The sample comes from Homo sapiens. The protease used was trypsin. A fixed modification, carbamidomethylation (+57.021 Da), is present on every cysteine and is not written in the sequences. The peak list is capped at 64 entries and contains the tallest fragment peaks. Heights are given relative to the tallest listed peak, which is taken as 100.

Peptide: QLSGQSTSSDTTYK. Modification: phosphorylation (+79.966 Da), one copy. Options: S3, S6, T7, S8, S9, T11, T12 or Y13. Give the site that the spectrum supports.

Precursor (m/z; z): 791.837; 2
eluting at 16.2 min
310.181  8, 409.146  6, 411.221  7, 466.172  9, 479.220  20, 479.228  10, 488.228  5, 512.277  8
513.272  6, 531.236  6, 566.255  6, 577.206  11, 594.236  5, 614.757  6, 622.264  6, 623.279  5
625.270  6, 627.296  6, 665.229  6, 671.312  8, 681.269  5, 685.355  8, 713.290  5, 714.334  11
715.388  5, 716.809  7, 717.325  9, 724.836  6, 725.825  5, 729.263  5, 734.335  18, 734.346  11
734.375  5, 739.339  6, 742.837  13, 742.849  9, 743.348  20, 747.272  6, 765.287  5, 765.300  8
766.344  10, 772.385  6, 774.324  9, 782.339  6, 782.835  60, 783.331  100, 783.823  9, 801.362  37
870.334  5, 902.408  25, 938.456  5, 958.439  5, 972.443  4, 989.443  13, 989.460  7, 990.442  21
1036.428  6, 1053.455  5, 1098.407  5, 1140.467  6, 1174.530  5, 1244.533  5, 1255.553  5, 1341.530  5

ion(s): b(3) at 409.146, b(4) at 466.172 and y(9) at 989.443 | fits: S3 | does not fit: S6. Ion evidence (b(4) at 466.172, y(8) at 902.408 and y(9) at 989.443) fits S3, not T7. Agreement with y(7) at 801.362, y(8) at 902.408 and y(9) at 989.443 is found for S3 but not for S8. Result: site S3, QLS(+79.97)GQSTSSDTTYK.

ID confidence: 99%
Matched peaks: 310.181 (y(2)) | 409.146 (b(3)) | 411.221 (y(3)) | 466.172 (b(4)) | 512.277 (y(4)) | 577.206 (b(5)-NH3) | 594.236 (b(5)) | 622.264 (y(12)-H3PO4++) | 627.296 (y(5)) | 681.269 (b(6)) | 714.334 (y(6)) | 742.849 (p-H3PO4++) | 765.287 (b(7)-NH3) | 782.835 (p-H2O++) | 783.331 (p-NH3++) | 801.362 (y(7)) | 902.408 (y(8)) | 989.443 (y(9)) | 1174.530 (y(11)) | 1341.530 (y(12))